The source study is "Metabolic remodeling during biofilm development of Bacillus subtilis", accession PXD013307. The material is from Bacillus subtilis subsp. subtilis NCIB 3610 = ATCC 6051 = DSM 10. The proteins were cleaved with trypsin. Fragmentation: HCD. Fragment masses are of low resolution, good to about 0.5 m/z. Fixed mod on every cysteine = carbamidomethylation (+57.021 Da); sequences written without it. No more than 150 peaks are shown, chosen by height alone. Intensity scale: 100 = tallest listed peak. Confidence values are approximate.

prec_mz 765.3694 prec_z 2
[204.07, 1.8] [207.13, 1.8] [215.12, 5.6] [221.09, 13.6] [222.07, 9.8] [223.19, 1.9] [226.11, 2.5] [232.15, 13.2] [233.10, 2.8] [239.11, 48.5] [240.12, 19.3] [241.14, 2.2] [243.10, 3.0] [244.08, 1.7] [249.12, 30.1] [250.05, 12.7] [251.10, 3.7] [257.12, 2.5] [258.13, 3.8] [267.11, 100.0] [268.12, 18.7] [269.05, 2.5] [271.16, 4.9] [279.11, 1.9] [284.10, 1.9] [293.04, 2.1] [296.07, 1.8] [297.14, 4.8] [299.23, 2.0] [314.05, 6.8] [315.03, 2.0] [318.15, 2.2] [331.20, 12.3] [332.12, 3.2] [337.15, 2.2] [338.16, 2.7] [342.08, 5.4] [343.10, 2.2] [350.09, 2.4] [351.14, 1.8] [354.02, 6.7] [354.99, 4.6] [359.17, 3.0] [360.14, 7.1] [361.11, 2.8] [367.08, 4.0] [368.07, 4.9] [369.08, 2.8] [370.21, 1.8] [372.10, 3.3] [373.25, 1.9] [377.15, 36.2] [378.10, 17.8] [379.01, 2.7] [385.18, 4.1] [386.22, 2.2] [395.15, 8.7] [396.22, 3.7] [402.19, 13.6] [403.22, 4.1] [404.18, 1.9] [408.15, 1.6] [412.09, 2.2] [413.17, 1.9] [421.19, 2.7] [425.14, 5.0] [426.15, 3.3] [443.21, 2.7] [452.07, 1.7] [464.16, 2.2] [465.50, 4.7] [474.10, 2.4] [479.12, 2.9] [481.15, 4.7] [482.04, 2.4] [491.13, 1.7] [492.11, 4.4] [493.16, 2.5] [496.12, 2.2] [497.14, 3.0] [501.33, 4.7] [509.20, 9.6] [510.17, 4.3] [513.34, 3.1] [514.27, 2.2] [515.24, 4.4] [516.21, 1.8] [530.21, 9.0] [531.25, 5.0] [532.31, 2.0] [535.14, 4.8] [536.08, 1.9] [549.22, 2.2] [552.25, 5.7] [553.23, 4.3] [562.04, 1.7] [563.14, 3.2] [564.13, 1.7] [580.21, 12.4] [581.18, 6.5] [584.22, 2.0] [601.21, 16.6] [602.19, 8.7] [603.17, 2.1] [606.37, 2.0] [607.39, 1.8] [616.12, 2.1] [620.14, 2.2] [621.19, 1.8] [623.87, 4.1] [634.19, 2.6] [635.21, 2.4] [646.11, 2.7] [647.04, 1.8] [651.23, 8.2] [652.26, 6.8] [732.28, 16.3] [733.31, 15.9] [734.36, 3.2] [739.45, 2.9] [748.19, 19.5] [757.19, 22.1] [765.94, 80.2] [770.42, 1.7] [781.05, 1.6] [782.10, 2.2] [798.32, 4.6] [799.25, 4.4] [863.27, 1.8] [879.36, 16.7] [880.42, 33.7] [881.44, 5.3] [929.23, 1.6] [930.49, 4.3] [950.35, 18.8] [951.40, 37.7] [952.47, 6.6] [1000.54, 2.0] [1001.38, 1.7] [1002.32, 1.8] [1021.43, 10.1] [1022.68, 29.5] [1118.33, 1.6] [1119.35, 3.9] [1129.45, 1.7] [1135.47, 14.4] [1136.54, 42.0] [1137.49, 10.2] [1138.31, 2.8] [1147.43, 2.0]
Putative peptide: HEQNAAFMAQAVGR
How sure: secure
Not ruled out: -
Modifications: none | Elemental formula: C64H100N22O20S | Precursor mass error: +2.5 ppm | Cleavages seen: 11 of 13 | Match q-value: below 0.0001 | Protein match: Acetolactate synthase (alsS, Q04789) | Protein positions: 59-72 | Measured neutral mass: 1528.724 Da | Order not fixed by the main ion series: H1-E2, G13-R14
Labelled peaks: 232.15 -> y2; 239.11 -> a2; 249.12 -> b2-18; 267.11 -> b2; 314.05 -> y3-17; 331.20 -> y3; 367.08 -> a3; 377.15 -> b3-18; 385.18 -> y4-17; 395.15 -> b3; 402.19 -> y4; 403.22 -> y4 isotope; 481.15 -> a4; 492.11 -> b4-17; 509.20 -> b4; 510.17 -> b4 isotope; 530.21 -> y5; 552.25 -> a5; 563.14 -> b5-17; 580.21 -> b5; 601.21 -> y6; 602.19 -> y6 isotope; 634.19 -> b6-17; 651.23 -> b6; 732.28 -> y7; 798.32 -> b7; 879.36 -> y8; 950.35 -> y9; 1021.43 -> y10; 1135.47 -> y11